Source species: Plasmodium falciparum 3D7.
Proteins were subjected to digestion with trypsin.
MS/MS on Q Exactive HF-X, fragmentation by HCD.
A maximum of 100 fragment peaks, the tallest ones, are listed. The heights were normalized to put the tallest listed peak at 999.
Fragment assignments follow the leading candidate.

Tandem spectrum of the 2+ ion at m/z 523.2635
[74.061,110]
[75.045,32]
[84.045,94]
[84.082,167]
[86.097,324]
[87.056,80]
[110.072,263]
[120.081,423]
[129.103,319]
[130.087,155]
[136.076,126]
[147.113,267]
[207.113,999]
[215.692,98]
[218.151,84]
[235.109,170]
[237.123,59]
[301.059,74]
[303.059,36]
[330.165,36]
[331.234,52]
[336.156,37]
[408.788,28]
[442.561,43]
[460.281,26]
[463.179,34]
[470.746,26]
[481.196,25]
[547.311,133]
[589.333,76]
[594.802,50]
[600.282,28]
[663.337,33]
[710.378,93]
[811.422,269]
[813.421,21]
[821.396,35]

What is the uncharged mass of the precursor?
M = (m/z − 1.00728) × 2 = 1044.512 Da.

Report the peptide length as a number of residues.
A total of 9 residues.

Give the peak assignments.
| m/z | ion |
|---|---|
| 147.113 | y1 |
| 218.151 | y2 |
| 331.234 | y3 |
| 460.281 | y4 |
| 547.311 | y5 |
| 710.378 | y6 |
| 811.422 | y7 |
| 235.109 | b2 |
| 336.156 | b3 |
| 129.103 | y1-H2O |
| 130.087 | y1-NH3 |
| 470.746 | y8-H2O²⁺ |
| 207.113 | a2 |
| 330.165 | int. SEL |
| 481.196 | int. TYSE |
| 74.061 | Imm-T |
| 84.045 | Imm-E-H2O |
| 84.082 | Imm-K-NH3 |
| 86.097 | Imm-L/I |
| 120.081 | Imm-F |
| 136.076 | Imm-Y |

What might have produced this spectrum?
SFTYSELAK
Chance of being right: 0.99

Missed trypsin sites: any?
No missed sites.

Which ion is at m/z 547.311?
For m/z 547.311, the assignment is y5: the last 5 residues (SELAK), charge 1+.

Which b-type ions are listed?
b2 and b3.